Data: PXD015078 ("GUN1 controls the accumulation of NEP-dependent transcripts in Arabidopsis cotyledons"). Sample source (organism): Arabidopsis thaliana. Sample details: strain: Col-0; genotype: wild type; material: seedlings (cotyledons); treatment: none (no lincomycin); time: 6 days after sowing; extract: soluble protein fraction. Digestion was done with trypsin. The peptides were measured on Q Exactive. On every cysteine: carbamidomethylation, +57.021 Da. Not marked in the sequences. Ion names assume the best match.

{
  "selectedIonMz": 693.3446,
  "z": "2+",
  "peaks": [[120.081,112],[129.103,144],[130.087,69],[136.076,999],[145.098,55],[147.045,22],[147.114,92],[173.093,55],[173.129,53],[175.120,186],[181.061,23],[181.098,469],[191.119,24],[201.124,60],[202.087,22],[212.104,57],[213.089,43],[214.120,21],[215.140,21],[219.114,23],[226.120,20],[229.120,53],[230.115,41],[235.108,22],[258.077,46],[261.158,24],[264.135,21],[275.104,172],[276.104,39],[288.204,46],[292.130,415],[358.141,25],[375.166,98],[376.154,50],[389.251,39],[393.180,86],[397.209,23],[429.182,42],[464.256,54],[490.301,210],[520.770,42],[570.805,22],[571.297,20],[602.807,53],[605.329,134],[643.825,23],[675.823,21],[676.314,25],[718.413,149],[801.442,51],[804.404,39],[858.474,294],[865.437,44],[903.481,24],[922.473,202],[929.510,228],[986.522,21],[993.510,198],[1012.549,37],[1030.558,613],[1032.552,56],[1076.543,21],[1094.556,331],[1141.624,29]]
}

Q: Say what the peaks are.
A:
175.120 → y1 +R
288.204 → y2 +L
389.251 → y3 +T
490.301 → y4 +T
605.329 → y5 +D
718.413 → y6 +L
922.473 → y8 +GM[+15.9949]
993.510 → y9 +A
1094.556 → y10 +T
292.130 → b2 +YQ
393.180 → b3 +T
858.474 → y8-CH4SO
929.510 → y9-CH4SO
1030.558 → y10-CH4SO
1076.543 → y10-H2O
602.807 → y11-H2O++
275.104 → b2-NH3
375.166 → b3-H2O
376.154 → b3-NH3
264.135 → a2
145.098 → internal-TA-CO
173.093 → internal-TA
201.124 → internal-LD-CO
212.104 → internal-QT-H2O
215.140 → internal-TL
229.120 → internal-LD
230.115 → internal-QT
276.104 → internal-AGM[+15.9949]
136.076 → Imm-Y

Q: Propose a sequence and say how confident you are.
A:
1. YQTAGM[+15.9949]LDTTLR [99%]

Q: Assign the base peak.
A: The peak at m/z 136.076 is assigned to Imm-Y, which represents the immonium ion of tyrosine.

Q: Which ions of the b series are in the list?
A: b2 and b3.

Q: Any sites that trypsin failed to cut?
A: No missed sites.

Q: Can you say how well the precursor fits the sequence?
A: Expected m/z 693.3401; deviation +6.5 ppm.